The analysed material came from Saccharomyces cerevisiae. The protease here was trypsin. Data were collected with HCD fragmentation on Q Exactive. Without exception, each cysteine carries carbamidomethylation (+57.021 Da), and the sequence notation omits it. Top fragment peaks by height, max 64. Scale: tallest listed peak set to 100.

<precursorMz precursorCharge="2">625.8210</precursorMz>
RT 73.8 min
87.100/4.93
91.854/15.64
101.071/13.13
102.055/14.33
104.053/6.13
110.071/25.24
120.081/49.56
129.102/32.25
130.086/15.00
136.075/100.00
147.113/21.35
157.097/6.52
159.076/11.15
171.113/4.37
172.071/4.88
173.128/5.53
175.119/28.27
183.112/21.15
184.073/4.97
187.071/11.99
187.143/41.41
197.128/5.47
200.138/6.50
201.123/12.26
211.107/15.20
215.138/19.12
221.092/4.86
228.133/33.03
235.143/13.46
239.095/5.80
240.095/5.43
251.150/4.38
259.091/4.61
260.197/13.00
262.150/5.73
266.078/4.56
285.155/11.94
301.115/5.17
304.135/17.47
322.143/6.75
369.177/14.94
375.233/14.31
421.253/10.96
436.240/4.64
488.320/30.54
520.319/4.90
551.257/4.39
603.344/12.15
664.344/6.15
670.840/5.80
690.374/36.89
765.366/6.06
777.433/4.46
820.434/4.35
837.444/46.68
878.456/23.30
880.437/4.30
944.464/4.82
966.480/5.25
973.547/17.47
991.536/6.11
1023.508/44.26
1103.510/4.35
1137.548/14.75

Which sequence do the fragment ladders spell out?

The precursor, m/z 625.8210 with charge state 2+, has neutral mass 1249.627 Da.

The y ladder begins at 19.018 (water plus a proton) and is read from the C-terminus:
y1 175.119: +156.101 = R
y2 262.150: +87.031 = S
y3 375.233: +113.083 = L/I
y4 488.320: +113.087 = L/I
y5 603.344: +115.024 = D
y6 690.374: +87.030 = S
y7 837.444: +147.070 = F
y8 966.480: +129.036 = E
y9 1023.508: +57.028 = G
y10 1137.548: +114.040 = N
Spacing between the final y ion and MH+: 113.09 = L/I

b ions read from the N-terminal end; the starting point is a proton (1.007):
b2 228.133: +227.126 = a gap that could be A + R, or L/I + N, or Q + V
b3 285.155: +57.022 = G

Sequence matched: LNGEFSDILSR (theoretical mass 1249.630 Da). Caveat: nothing in these steps tells L from I.

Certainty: confident, 99%
Labelled peaks: 175.119 (y1) | 262.150 (y2) | 375.233 (y3) | 488.320 (y4) | 603.344 (y5) | 690.374 (y6) | 837.444 (y7) | 966.480 (y8) | 1023.508 (y9) | 1137.548 (y10) | 228.133 (b2) | 285.155 (b3) | 211.107 (b2-NH3) | 200.138 (a2) | 301.115 (internal NGE) | 102.055 (immonium E) | 120.081 (immonium F)